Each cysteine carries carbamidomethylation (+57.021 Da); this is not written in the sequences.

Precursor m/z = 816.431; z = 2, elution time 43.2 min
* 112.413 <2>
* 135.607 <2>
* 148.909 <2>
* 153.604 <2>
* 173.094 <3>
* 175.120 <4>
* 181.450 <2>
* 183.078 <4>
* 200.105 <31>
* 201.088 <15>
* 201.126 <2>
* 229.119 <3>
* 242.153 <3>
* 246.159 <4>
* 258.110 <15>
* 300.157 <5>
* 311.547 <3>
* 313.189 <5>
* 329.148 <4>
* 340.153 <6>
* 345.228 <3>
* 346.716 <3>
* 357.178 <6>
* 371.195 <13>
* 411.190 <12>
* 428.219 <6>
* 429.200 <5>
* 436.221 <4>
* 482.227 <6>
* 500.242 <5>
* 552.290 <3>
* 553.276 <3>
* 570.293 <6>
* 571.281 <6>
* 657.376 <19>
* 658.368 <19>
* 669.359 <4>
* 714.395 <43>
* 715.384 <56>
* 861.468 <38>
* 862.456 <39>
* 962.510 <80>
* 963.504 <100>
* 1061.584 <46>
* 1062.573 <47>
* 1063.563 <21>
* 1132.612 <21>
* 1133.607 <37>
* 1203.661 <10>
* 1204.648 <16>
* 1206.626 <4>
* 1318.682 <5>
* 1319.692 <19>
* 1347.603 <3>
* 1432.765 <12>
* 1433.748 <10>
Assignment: AQLDAAVTFGPSQ(deam)VAR
Conf.: 0.99
PTMs: deamidation on Q13; Share of listed intensity explained: 57%
Peak annotations:
ion	m/z
y1	175.12
b2-NH3	183.08
b2	200.11
VT internal	201.13
LD internal	229.12
QL internal	242.15
y2	246.16
DAA internal	258.11
LDA internal	300.16
b3	313.19
y3	345.23
QLD internal	357.18
LDAA internal	371.20
b4-NH3	411.19
b4	428.22
b5-NH3	482.23
b6-H2O	552.29
b6-NH3	553.28
b6	570.29
y6	658.37
b7	669.36
y7	715.38
y8	862.46
y9	963.50
y10	1062.57
y11	1133.61
y12	1204.65
y13	1319.69
y14	1432.77

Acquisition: Sample origin: Homo sapiens. Cleaved with trypsin. Dissociation method: HCD.